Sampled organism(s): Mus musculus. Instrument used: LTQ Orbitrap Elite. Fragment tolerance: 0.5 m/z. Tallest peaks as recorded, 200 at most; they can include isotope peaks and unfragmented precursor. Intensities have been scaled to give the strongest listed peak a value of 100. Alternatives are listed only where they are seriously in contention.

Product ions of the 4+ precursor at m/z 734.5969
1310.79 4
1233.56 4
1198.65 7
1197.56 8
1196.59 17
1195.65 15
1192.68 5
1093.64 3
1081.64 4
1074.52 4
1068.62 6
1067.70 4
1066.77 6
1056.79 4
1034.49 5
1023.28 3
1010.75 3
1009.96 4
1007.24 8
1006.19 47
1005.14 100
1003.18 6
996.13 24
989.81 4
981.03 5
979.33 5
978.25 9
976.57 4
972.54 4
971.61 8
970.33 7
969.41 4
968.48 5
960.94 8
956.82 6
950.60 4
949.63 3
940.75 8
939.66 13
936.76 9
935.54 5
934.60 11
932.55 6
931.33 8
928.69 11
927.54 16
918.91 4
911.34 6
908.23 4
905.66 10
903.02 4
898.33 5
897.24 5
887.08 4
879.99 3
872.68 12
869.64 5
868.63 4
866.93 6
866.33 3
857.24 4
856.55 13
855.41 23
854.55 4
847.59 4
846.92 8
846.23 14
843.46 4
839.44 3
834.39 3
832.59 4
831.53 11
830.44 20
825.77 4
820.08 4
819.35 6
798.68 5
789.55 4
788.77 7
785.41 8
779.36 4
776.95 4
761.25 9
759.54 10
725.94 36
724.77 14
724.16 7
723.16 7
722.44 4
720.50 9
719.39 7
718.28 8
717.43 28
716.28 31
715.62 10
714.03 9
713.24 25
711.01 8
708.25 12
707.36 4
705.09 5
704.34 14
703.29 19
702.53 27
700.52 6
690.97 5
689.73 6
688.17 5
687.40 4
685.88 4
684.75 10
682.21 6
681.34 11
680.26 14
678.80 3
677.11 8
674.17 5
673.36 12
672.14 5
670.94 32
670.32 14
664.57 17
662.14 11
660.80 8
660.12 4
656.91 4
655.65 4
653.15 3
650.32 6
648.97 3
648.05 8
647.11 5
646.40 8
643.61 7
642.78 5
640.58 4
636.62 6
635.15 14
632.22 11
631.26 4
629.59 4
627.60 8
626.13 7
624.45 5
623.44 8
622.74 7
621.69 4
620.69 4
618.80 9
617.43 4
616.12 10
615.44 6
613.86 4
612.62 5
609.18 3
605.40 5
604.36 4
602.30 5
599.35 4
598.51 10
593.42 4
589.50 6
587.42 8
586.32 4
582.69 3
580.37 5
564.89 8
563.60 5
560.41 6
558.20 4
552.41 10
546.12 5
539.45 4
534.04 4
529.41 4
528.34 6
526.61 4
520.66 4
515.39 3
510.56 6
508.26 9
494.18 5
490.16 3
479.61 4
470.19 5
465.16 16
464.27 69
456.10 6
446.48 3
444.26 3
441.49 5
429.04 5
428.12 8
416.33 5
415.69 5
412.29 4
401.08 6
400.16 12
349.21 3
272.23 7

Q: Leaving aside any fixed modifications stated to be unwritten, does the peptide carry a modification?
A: Yes, it bears phosphorylation on S12.

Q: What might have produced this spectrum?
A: DRGHKEGFLQES(ph)VPFPPMSGDSRPGK 98%

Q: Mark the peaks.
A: 716.28 [y7], 934.60 [y9], 1005.14 [y18++], 272.23 [b2], 927.54 [b8], 464.27 [b8++], 1196.59 [b21++], 855.41 [b15-H3PO4++], 928.69 [b8 iso1], 935.54 [y9 iso1]

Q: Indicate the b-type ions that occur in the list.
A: b2, b8 and b21.

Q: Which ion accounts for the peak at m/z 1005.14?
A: The peak at m/z 1005.14 is assigned to y18++, which represents the last 18 residues (LQESVPFPPMSGDSRPGK), charge 2+.